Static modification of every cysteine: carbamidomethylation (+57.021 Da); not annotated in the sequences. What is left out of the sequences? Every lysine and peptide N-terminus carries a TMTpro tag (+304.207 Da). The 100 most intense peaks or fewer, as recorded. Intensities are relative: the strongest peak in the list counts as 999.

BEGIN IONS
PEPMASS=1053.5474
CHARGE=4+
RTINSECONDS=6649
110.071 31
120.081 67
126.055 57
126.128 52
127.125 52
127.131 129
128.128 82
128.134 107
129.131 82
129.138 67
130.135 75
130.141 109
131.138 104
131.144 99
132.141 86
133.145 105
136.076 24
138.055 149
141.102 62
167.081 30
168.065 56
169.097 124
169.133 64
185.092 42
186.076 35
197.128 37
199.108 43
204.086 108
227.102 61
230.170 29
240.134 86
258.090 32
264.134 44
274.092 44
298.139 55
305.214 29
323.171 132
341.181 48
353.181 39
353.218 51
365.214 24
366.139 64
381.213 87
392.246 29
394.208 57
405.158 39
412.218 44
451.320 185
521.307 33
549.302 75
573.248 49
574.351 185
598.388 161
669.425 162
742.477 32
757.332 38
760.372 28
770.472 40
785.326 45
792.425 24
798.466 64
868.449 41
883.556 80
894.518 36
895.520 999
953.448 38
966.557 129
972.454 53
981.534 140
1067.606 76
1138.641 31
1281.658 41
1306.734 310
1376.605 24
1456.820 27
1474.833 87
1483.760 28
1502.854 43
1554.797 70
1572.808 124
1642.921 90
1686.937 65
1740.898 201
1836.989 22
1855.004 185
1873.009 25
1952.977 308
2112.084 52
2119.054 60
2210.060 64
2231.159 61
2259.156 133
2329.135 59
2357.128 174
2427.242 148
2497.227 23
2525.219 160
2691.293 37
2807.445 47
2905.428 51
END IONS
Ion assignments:
y1 +K 451.320
y2 +F 598.388
y3 +A 669.425
y4 +E 798.466
y5 +P 895.520
y6 +A 966.557
y7 +T 1067.606
y8 +A 1138.641
y10 +PA 1306.734
y12 +PV 1502.854
y14 +PS 1686.937
b1 +S 392.246
b5 868.449
b6 +L 981.534
b13 1572.808
b15 +PA 1740.898
b17 +PD 1952.977
b19 +PC 2210.060
b20 +F 2357.128
b22 +PA 2525.219
b26 2905.428
b3-H3PO4 574.351
b5-H3PO4 770.472
b6-H3PO4 883.556
b12-H2O 1483.760
b13-H3PO4 1474.833
b13-H2O 1554.797
b15-H3PO4 1642.921
b19-H3PO4 2112.084
b22-H3PO4 2427.242
b24-H2O 2691.293
b26-H3PO4 2807.445
a20 2329.135
a22 2497.227
PA-CO internal 141.102
PS-H2O internal 167.081
PA internal 169.097
PV-CO internal 169.133
PS internal 185.092
PV internal 197.128
PE-CO internal 199.108
PE internal 227.102
PAA internal 240.134
PC internal 258.090
APE internal 298.139
PAAT internal 341.181
PAPS internal 353.181
LPAA internal 353.218
PSPV internal 381.213
PCF internal 405.158
PAATA internal 412.218
PAPSPV internal 549.302
PCFPA internal 573.248
H immonium 110.071
F immonium 120.081
tag ion 305.214
tag reporter 126.128
tag reporter 127.125
tag reporter 127.131
tag reporter 128.128
tag reporter 128.134
tag reporter 129.131
tag reporter 129.138
tag reporter 130.135
tag reporter 130.141
tag reporter 131.138
tag reporter 131.144
tag reporter 132.141
tag reporter 133.145
Putative peptide: SLS(+79.97)PVLPAAHGSAPAPDPCFPAPSPVPAATAPEAFK
Reliability: confident, 99%
Modifications: phosphorylation on S3; Calculated monoisotopic mass: 4210.1459 Da; Intensity explained: 80%; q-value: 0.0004

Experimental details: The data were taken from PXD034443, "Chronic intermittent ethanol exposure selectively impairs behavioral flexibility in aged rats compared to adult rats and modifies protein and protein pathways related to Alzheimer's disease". The specimen is from Rattus norvegicus. Experimental condition: material: hippocampus; time: young adult (8 weeks old at start); extract: phosphopeptide enrichment; tmt mix: ethanol gavage and water gavage rats; fraction: 10. Proteolysis: trypsin. Spectra were acquired on Q Exactive HF.